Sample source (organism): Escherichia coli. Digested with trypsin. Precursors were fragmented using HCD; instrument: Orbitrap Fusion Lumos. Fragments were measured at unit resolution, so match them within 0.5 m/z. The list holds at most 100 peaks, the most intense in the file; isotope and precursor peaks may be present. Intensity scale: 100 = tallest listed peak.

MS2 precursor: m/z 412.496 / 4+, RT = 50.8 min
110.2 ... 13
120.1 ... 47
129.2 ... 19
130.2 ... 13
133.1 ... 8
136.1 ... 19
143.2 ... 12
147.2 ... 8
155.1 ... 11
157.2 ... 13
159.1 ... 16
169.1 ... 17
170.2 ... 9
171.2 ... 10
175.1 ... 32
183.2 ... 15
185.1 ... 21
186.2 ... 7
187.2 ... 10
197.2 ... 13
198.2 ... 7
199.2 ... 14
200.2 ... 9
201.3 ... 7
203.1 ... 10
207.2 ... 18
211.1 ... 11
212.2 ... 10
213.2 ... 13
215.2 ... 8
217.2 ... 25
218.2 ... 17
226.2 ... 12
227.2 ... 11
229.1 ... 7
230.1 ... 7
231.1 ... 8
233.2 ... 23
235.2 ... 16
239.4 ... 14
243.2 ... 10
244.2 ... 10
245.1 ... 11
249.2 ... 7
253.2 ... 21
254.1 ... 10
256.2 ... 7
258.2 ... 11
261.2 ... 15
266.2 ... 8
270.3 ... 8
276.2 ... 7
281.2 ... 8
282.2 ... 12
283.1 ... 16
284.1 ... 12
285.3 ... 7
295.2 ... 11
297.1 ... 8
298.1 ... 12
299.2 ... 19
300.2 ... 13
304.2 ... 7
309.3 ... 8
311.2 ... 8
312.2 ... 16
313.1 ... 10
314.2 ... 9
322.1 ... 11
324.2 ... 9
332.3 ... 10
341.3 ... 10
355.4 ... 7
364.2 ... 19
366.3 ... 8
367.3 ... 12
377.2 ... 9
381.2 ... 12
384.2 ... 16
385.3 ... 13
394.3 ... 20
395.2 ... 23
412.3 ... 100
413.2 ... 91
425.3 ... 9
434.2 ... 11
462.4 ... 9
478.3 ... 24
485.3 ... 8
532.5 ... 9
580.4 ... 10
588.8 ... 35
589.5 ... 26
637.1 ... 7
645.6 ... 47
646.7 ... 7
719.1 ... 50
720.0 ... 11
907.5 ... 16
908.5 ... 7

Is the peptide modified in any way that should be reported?
No, there is none to report.

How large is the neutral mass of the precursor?
A neutral mass of 1645.955 Da follows from (m/z − 1.00728) × 4.

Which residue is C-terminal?
Arginine [R].

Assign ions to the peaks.
imm. H (110.2); imm. F (120.1); imm. W (159.1); y(1) (175.1); a(2) (183.2); b(2) (211.1); y(2) (312.2); y(3) (425.3); y(8) 2+ (532.5); y(9) 2+ (588.8); y(10) 2+ (645.6); y(11) 2+ (719.1); y(7) (907.5); y(7) isotope (908.5)

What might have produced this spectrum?
IPFILRPQAWLHR 0.99

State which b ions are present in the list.
b2.

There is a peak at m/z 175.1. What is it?
m/z 175.1 represents y(1), namely the last residue (R), charge 1+.

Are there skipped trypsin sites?
The peptide contains none.

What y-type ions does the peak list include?
y1, y2, y3, y7, y8, y9, y10 and y11.